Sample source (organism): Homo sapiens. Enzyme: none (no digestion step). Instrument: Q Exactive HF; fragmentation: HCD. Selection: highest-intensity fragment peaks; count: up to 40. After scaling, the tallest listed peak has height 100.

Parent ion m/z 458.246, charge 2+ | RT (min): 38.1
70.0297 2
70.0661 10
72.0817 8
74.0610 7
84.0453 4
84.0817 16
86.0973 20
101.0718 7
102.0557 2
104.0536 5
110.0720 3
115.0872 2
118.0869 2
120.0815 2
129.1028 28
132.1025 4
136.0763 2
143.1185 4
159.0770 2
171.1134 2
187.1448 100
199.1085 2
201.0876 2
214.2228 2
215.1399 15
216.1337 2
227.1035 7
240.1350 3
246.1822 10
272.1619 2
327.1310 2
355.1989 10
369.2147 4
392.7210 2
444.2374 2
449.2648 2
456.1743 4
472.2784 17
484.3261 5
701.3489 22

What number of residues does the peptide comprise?
Peptide length = 9 residues.

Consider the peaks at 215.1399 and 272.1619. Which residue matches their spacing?
Spacing 57.0220 -> glycine (G), residue mass 57.0215.

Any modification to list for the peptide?
No.

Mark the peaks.
- imm. P, 70.0661
- imm. V, 72.0817
- a1, 74.0610
- imm. E-H2O, 84.0453
- imm. K-NH3, 84.0817
- imm. L/I, 86.0973
- imm. E, 102.0557
- y1, 118.0869
- internal-LG-CO, 143.1185
- internal-LG, 171.1134
- a2, 187.1448
- internal-PE-CO, 199.1085
- b2, 215.1399
- internal-PE, 227.1035
- y2, 246.1822
- b3, 272.1619
- internal-GGDP, 327.1310
- internal-PEK, 355.1989
- y4, 472.2784
- y7, 701.3489

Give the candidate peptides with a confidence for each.
TLGGDPEKV [99%]

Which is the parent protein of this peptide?
Iron-responsive element-binding protein 2 (IREB2, P48200), residues 108 to 116.